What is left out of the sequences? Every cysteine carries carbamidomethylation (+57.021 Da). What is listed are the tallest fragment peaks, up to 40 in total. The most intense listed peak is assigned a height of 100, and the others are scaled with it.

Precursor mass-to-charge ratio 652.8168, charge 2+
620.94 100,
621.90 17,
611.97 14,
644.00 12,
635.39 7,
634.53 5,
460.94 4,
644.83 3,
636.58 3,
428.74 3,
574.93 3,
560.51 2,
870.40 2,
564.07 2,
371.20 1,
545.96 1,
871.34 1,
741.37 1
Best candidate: [+42.0106]-VNEAREELM[+15.9949]R, very low, 35%
Explained peaks:
620.94 100 (?),
621.90 17 (?),
611.97 14 (b5),
644.00 12 (p-H2O++),
635.39 7 (?),
634.53 5 (?),
460.94 4 (y7++),
644.83 3 (?),
636.58 3 (?),
428.74 3 (?),
574.93 3 (?),
560.51 2 (?),
870.40 2 (b7),
564.07 2 (?),
371.20 1 (?),
545.96 1 (?),
871.34 1 (b7 iso1),
741.37 1 (?)

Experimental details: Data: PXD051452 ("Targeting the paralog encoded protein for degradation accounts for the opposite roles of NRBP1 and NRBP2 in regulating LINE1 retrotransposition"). Organism: Homo sapiens. The study asks how the paralogous pseudokinases NRBP1 and NRBP2 regulate LINE1 retrotransposition. Endogenous NRBP1/2 was immunoprecipitated from MCF-7 cells with an antibody recognising both proteins and compared with a normal rabbit IgG control, in three replicates, to define the interactome. Experimental condition: strain: MCF-7; material: cells; extract: immunoprecipitate, in-gel trypsin digest. Enzyme: trypsin. Fragment tolerance: 0.5 m/z.